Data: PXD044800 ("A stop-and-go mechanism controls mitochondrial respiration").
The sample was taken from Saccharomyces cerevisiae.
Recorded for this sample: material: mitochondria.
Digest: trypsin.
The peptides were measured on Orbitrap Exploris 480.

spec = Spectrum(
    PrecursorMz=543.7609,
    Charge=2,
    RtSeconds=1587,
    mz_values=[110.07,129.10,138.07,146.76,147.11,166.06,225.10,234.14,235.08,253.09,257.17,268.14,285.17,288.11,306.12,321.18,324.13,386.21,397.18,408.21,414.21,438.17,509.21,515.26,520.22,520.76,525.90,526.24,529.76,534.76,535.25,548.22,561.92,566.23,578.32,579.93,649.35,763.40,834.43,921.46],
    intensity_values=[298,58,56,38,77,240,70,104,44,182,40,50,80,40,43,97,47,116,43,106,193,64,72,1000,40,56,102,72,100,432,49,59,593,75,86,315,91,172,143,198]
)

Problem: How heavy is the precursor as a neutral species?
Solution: Evaluating 2 × (m/z − 1.00728) gives 1085.507 Da.

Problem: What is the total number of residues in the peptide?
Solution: Peptide length = 11 residues.

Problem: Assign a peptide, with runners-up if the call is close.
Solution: [Formyl]-HSANAGLSSSK
Match confidence: high

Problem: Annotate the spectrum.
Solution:
imm. H	110.07
y1-18	129.10
a1	138.07
y1	147.11
b1	166.06
a2	225.10
y2	234.14
b2-18	235.08
b2	253.09
b3-18	306.12
y3	321.18
b3	324.13
y4	408.21
b4	438.17
b5	509.21
prec-18^2+	534.76
prec-17^2+	535.25
b6-18	548.22
b6	566.23
y6	578.32
y7	649.35
y8	763.40
y9	834.43
y10	921.46

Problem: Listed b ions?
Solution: b1, b2, b3, b4, b5 and b6.